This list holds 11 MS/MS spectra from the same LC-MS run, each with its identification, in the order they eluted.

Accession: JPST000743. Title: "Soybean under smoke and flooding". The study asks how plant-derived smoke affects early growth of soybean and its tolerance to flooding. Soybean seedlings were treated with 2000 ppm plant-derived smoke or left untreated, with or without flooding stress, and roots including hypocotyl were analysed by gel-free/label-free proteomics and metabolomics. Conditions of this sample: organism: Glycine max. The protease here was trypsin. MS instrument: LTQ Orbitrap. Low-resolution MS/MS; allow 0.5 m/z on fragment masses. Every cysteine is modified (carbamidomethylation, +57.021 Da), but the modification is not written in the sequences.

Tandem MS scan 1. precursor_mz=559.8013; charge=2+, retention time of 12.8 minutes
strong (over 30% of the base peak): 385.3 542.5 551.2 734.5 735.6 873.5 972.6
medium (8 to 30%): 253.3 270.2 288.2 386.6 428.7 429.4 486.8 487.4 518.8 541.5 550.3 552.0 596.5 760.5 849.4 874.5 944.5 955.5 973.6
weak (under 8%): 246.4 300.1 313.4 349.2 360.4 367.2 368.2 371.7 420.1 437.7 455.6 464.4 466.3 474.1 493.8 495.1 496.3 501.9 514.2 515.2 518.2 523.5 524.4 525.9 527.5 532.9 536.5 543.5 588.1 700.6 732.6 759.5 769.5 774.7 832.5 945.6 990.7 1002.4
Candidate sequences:
#1 IRDPNYNVK [firm]
Calculated mass: 1117.5880 Da | Observed mass: 1117.588 Da
Identified fragments: 246.4 = y2; 360.4 = y3; 523.5 = y4; 734.5 = y6; 849.4 = y7; 270.2 = b2; 385.3 = b3; 596.5 = b5; 759.5 = b6; 873.5 = b7; 972.6 = b8; 486.8 = b8(2+); 832.5 = y7-17; 253.3 = b2-17; 464.4 = b4-18; 955.5 = b8-17; 944.5 = a8; 551.2 = parent-18(2+); 735.6 = y6+i; 874.5 = b7+i; 973.6 = b8+i

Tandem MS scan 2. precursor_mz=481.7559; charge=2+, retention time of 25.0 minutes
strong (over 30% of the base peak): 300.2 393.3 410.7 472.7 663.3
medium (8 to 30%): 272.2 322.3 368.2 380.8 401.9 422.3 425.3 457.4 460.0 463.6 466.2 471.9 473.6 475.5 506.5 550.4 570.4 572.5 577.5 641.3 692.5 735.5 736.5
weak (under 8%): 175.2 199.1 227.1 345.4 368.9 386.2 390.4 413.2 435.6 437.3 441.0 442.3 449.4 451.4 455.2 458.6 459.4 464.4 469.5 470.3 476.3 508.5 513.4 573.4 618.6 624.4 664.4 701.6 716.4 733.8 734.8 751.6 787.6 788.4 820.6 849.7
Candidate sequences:
#1 AAQDALAFR [firm]
Calculated mass: 961.4981 Da | Observed mass: 961.497 Da
Identified fragments: 175.2 = y1; 322.3 = y2; 393.3 = y3; 506.5 = y4; 577.5 = y5; 692.5 = y6; 820.6 = y7; 410.7 = y7(2+); 386.2 = b4; 457.4 = b5; 570.4 = b6; 641.3 = b7; 788.4 = b8; 368.2 = b4-18; 624.4 = b7-17; 472.7 = parent-18(2+)

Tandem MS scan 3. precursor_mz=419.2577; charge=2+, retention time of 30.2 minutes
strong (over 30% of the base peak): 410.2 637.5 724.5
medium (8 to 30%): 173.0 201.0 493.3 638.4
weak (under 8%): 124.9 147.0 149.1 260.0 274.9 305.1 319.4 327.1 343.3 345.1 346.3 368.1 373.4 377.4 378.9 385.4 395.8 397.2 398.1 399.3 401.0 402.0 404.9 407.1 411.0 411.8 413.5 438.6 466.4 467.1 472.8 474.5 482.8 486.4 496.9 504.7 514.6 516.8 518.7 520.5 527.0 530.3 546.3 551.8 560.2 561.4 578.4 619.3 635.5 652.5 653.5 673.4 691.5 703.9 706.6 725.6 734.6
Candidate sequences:
#1 ISYTLIK [good]
Calculated mass: 836.5008 Da | Observed mass: 836.501 Da
Identified fragments: 147.0 = y1; 373.4 = y3; 474.5 = y4; 637.5 = y5; 724.5 = y6; 201.0 = b2; 578.4 = b5; 691.5 = b6; 706.6 = y6-18; 673.4 = b6-18; 173.0 = a2; 410.2 = parent-18(2+); 638.4 = y5+i; 725.6 = y6+i

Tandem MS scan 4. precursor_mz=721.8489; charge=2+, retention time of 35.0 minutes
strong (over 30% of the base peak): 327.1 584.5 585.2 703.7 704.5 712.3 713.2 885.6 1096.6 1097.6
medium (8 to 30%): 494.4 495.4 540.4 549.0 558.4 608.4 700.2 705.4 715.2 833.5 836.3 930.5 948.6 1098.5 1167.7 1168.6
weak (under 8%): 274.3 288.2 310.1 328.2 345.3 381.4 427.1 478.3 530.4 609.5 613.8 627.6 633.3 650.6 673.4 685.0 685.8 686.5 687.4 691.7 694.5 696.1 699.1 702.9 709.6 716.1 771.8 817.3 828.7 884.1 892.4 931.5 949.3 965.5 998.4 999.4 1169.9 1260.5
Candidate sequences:
#1 ESNNLYNLNSFK [firm]
Calculated mass: 1441.6838 Da | Observed mass: 1441.683 Da
Identified fragments: 381.4 = y3; 495.4 = y4; 608.4 = y5; 885.6 = y7; 558.4 = b5; 948.6 = b8; 478.3 = y4-17; 427.1 = b4-18; 540.4 = b5-18; 817.3 = b7-18; 930.5 = b8-18; 530.4 = a5; 713.2 = parent-18(2+); 609.5 = y5+i

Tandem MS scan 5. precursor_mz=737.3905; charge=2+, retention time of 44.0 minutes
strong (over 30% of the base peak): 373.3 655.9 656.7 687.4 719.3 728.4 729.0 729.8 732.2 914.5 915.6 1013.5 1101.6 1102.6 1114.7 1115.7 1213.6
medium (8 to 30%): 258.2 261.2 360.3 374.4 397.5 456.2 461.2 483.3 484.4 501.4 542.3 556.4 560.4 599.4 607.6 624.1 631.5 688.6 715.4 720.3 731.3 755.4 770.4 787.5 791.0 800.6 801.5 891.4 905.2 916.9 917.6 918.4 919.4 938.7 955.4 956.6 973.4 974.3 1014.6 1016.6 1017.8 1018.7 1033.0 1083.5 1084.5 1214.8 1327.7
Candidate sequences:
#1 YPVTVNLWQPEK [firm]
Calculated mass: 1472.7664 Da | Observed mass: 1472.766 Da
Identified fragments: 373.3 = y3; 501.4 = y4; 687.4 = y5; 800.6 = y6; 914.5 = y7; 1013.5 = y8; 1114.7 = y9; 1213.6 = y10; 607.6 = y10(2+); 655.9 = y11(2+); 261.2 = b2; 360.3 = b3; 461.2 = b4; 560.4 = b5; 787.5 = b7; 973.4 = b8; 1101.6 = b9; 1327.7 = b11; 258.2 = y2-18; 483.3 = y4-18; 542.3 = b5-18; 770.4 = b7-17; 956.6 = b8-17; 1083.5 = b9-18; 1084.5 = b9-17; 728.4 = parent-18(2+); 374.4 = y3+i; 915.6 = y7+i; 1014.6 = y8+i; 1102.6 = b9+i; 1115.7 = y9+i; 1214.8 = y10+i

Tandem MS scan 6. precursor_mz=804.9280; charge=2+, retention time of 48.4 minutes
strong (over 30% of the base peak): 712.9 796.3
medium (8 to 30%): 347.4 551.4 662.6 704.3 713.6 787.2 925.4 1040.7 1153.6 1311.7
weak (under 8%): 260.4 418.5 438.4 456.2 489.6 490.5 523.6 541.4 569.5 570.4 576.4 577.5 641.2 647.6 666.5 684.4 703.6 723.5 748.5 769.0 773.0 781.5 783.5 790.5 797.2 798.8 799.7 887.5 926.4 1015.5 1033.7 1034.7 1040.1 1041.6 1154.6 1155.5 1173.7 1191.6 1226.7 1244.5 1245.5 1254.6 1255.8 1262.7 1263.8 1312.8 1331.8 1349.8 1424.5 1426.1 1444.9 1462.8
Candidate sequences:
#1 IALGTLDDSFSAASLK [firm]
Calculated mass: 1607.8407 Da | Observed mass: 1607.841 Da
Identified fragments: 347.4 = y3; 418.5 = y4; 489.6 = y5; 576.4 = y6; 723.5 = y7; 925.4 = y9; 1040.7 = y10; 1153.6 = y11; 1254.6 = y12; 1311.7 = y13; 712.9 = y14(2+); 748.5 = y15(2+); 456.2 = b5; 569.5 = b6; 684.4 = b7; 799.7 = b8; 1033.7 = b10; 1191.6 = b12; 1262.7 = b13; 1349.8 = b14; 1462.8 = b15; 438.4 = b5-18; 551.4 = b6-18; 666.5 = b7-18; 781.5 = b8-18; 1015.5 = b10-18; 1173.7 = b12-18; 1331.8 = b14-18; 1444.9 = b15-18; 796.3 = parent-18(2+); 490.5 = y5+i; 570.4 = b6+i; 577.5 = y6+i; 926.4 = y9+i; 1034.7 = b10+i; 1041.6 = y10+i; 1154.6 = y11+i; 1263.8 = b13+i; 1312.8 = y13+i

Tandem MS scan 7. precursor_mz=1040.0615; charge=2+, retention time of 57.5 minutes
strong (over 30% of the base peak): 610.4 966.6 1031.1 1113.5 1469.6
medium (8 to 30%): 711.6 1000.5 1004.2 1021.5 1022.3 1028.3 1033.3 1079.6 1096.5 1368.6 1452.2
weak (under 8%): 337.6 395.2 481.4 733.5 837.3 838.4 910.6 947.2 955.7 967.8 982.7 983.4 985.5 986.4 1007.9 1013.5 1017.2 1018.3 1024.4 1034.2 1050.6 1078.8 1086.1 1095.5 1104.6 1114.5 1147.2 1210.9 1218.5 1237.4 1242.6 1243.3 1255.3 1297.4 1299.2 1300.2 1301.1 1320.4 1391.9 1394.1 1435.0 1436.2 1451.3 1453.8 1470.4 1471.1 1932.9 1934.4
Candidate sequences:
#1 IFFVNDTYLPSATPGPLVK [firm]
Calculated mass: 2078.1088 Da | Observed mass: 2078.108 Da
Identified fragments: 610.4 = y6; 711.6 = y7; 966.6 = y10; 1079.6 = y11; 1242.6 = y12; 837.3 = b7; 1000.5 = b8; 1113.5 = b9; 1368.6 = b12; 1469.6 = b13; 1932.9 = b18; 983.4 = b8-17; 1095.5 = b9-18; 1096.5 = b9-17; 1031.1 = parent-18(2+); 967.8 = y10+i; 1114.5 = b9+i

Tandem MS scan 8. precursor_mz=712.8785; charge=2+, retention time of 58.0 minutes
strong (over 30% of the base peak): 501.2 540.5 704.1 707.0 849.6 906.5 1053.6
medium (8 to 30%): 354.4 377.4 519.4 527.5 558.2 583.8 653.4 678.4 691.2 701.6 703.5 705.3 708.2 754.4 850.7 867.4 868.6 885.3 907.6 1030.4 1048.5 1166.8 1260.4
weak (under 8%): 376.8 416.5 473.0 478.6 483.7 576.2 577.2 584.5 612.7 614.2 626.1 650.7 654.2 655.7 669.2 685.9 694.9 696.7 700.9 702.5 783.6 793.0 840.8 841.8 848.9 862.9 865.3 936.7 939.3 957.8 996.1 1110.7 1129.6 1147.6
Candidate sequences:
#1 EELFGPVLYVMK [firm]
Calculated mass: 1423.7421 Da | Observed mass: 1423.742 Da
Identified fragments: 377.4 = y3; 540.5 = y4; 653.4 = y5; 376.8 = y6(2+); 849.6 = y7; 906.5 = y8; 1053.6 = y9; 527.5 = y9(2+); 1166.8 = y10; 583.8 = y10(2+); 519.4 = b4; 576.2 = b5; 1048.5 = b9; 1147.6 = b10; 354.4 = b3-18; 501.2 = b4-18; 558.2 = b5-18; 754.4 = b7-18; 867.4 = b8-18; 1129.6 = b10-18; 704.1 = parent-18(2+); 850.7 = y7+i; 868.6 = b8-18+i; 907.6 = y8+i

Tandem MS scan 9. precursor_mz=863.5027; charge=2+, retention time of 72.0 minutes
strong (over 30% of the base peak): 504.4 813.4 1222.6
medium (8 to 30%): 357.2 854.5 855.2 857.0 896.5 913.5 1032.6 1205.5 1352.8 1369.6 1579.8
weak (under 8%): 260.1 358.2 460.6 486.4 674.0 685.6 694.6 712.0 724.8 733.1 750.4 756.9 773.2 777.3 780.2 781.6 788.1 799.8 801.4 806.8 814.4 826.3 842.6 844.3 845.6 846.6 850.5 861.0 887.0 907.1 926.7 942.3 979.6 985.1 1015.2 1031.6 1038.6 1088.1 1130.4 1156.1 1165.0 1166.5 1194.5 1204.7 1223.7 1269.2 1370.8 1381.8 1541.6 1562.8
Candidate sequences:
#1 VNMILDNLPLVFPLK [firm]
Calculated mass: 1724.9899 Da | Observed mass: 1724.991 Da
Identified fragments: 260.1 = y2; 357.2 = y3; 504.4 = y4; 813.4 = y7; 926.7 = y8; 1381.8 = y12; 756.9 = y13(2+); 913.5 = b8; 1222.6 = b11; 1369.6 = b12; 1579.8 = b14; 486.4 = y4-18; 896.5 = b8-17; 1204.7 = b11-18; 1205.5 = b11-17; 1352.8 = b12-17; 1562.8 = b14-17; 854.5 = parent-18(2+); 358.2 = y3+i; 814.4 = y7+i; 1223.7 = b11+i; 1370.8 = b12+i

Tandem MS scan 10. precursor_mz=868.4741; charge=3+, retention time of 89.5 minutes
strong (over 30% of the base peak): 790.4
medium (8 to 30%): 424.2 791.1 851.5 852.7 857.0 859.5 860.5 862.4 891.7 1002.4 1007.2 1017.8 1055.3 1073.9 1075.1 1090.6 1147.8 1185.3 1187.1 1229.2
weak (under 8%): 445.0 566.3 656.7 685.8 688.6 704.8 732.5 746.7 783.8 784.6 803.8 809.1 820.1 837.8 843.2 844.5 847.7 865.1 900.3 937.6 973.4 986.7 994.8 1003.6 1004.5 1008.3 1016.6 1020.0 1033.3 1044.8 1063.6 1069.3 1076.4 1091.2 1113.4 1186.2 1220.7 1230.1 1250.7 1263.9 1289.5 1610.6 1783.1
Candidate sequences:
#1 AYPLADAQLAITILDLVQQAANYK [good]
Calculated mass: 2602.4007 Da | Observed mass: 2602.400 Da
Identified fragments: 424.2 = y3; 566.3 = y5; 688.6 = y12(2+); 1044.8 = y19(2+); 1185.3 = y22(2+); 891.7 = b17(2+); 1055.3 = b20(2+); 1090.6 = b21(2+); 1147.8 = b22(2+); 1229.2 = b23(2+); 1016.6 = y9-18

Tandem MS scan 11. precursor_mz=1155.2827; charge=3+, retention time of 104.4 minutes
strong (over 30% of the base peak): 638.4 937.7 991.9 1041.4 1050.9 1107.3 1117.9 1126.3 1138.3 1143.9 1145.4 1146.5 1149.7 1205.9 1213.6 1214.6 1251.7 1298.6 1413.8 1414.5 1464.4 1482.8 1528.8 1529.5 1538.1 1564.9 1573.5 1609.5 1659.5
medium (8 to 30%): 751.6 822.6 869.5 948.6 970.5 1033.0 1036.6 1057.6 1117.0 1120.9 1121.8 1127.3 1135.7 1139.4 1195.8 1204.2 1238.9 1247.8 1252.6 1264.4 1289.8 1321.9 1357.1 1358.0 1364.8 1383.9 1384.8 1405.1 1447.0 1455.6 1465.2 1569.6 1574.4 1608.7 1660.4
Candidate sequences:
#1 NVLDINSITSVGGIVDQGLGFIGSAVDALTFAATK [good]
Calculated mass: 3462.8246 Da | Observed mass: 3462.826 Da
Identified fragments: 638.4 = y6; 751.6 = y7; 822.6 = y8; 937.7 = y9; 1036.6 = y10; 1251.7 = y13; 1364.8 = y14; 991.9 = y20(2+); 1041.4 = y21(2+); 1126.3 = y23(2+); 1204.2 = y25(2+); 1247.8 = y26(2+); 1298.6 = y27(2+); 1569.6 = y32(2+); 869.5 = b8; 970.5 = b9; 1057.6 = b10; 1213.6 = b12; 1383.9 = b14; 1482.8 = b15; 948.6 = b19(2+); 1050.9 = b21(2+); 1107.3 = b22(2+); 1135.7 = b23(2+); 1264.4 = b26(2+); 1321.9 = b27(2+); 1357.1 = b28(2+); 1413.8 = b29(2+); 1464.4 = b30(2+); 1538.1 = b31(2+); 1573.5 = b32(2+); 1608.7 = b33(2+); 1659.5 = b34(2+); 1238.9 = y26-18(2+); 1205.9 = b25-18(2+); 1528.8 = b31-18(2+); 1455.6 = y30(2+) or b30-18(2+); 1252.6 = y13+i; 1384.8 = b14+i